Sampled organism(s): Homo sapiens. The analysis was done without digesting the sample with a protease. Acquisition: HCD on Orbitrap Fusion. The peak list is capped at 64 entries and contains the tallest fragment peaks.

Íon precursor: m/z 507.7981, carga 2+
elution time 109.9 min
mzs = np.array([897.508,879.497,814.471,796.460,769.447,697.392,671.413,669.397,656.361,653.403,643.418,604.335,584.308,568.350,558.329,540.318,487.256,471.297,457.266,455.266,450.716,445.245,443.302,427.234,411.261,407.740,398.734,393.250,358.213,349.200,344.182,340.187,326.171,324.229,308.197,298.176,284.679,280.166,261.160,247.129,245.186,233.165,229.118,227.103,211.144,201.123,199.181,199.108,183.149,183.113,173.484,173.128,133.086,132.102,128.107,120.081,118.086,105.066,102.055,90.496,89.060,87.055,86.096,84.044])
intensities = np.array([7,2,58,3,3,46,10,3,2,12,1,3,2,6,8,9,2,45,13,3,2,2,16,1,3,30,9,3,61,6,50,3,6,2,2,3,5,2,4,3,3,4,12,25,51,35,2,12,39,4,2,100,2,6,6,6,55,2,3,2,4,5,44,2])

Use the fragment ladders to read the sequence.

Precursor: m/z 507.7981; charge: 2+; neutral mass: 1013.582 Da.

For the y series, read from the C-terminus and start from water plus a proton (19.018):
y1 118.086: +99.068 = V
y2 247.129: +129.043 = E
y3 344.182: +97.053 = P
y4 457.266: +113.084 = L/I
y5 604.335: +147.069 = F
y7 814.471: +210.136 = a gap that may be L/I + P (this step gives no order)
What remains between the final y ion and the whole peptide (MH+)? 200.12 = a gap that may be L/I + S, or T + V (this step gives no order)

b-ion ladder, read starting at the N-terminus, from a single proton (1.007):
b2 201.123: +200.116 = a gap that may be L/I + S, or T + V (this step gives no order)
b3 298.176: +97.053 = P
b4 411.261: +113.085 = L/I
b5 558.329: +147.068 = F
b6 671.413: +113.084 = L/I
b8 897.508: +226.095 = a gap that may be E + P (this step gives no order)
Gap between the last b ion and the whole peptide (MH+, less water): 99.07 = V

Together the steps give (200.116 Da)PLFLPEV, with each open stretch written as its mass. L = Leu or Ile.

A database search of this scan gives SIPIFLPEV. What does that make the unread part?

200.116 Da is SI, whose residues add up to 200.116.
The whole peptide comes to 1013.580 Da, against 1013.582 measured.

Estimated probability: 99%
Identified fragments: 84.044 -> imm E-H2O, 86.096 -> imm L/I, 102.055 -> imm E, 118.086 -> y_1, 120.081 -> imm F, 173.128 -> a_2, 183.113 -> b_2-H2O, 183.149 -> int(IP-CO), 199.108 -> int(PE-CO), 201.123 -> b_2, 211.144 -> int(IP), 227.103 -> int(PE), 229.118 -> y_2-H2O, 233.165 -> int(IF-CO), 247.129 -> y_2, 261.160 -> int(IF), 280.166 -> b_3-H2O, 298.176 -> b_3, 324.229 -> int(IPI), 326.171 -> y_3-H2O, 340.187 -> int(LPE), 344.182 -> y_3, 358.213 -> int(PIF), 393.250 -> b_4-H2O, 411.261 -> b_4, 457.266 -> y_4, 471.297 -> int(IPIF), 487.256 -> int(FLPE), 540.318 -> b_5-H2O, 558.329 -> b_5, 568.350 -> int(PIFLP), 604.335 -> y_5, 643.418 -> a_6, 653.403 -> b_6-H2O, 671.413 -> b_6, 697.392 -> int(PIFLPE), 796.460 -> y_7-H2O, 814.471 -> y_7, 879.497 -> b_8-H2O, 897.508 -> b_8